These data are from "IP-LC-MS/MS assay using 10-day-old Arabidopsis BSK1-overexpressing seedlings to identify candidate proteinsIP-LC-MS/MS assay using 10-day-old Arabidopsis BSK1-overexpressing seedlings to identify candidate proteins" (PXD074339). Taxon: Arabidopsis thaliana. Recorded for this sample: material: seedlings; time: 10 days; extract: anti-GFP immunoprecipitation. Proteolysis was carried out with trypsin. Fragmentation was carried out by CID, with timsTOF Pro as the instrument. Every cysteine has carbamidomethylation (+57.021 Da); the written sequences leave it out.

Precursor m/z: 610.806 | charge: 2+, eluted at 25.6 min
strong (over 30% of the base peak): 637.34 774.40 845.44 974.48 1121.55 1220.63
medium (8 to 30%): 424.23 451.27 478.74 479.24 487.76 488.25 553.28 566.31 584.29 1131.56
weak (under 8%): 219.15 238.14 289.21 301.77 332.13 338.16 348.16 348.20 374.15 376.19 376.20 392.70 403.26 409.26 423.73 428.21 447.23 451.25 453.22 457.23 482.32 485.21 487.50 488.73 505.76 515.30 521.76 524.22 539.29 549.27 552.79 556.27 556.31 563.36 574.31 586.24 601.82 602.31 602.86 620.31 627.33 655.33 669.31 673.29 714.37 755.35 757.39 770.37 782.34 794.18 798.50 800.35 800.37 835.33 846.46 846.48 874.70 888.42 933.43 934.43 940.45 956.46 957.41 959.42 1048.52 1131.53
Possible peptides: {"VFEAHADYIR": 0.99}
Theoretical neutral mass: 1219.5986 Da
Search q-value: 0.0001
Peak annotations: 451.27: y3 +YIR, 566.31: y4 +D, 637.34: y5 +A, 774.40: y6 +H, 845.44: y7 +A, 974.48: y8 +E, 1121.55: y9 +F, 376.19: b3 +VFE, 447.23: b4 +A, 584.29: b5 +H, 655.33: b6 +A, 770.37: b7 +D, 933.43: b8 +Y, 549.27: y4-NH3, 620.31: y5-NH3, 757.39: y6-NH3, 956.46: y8-H2O, 478.74: y8-H2O²⁺, 479.24: y8-NH3²⁺, 219.15: a2, 348.20: a3, 601.82: p-H2O²⁺, 602.31: p-NH3²⁺, 348.16: internal FEA, 934.43: b8 isotope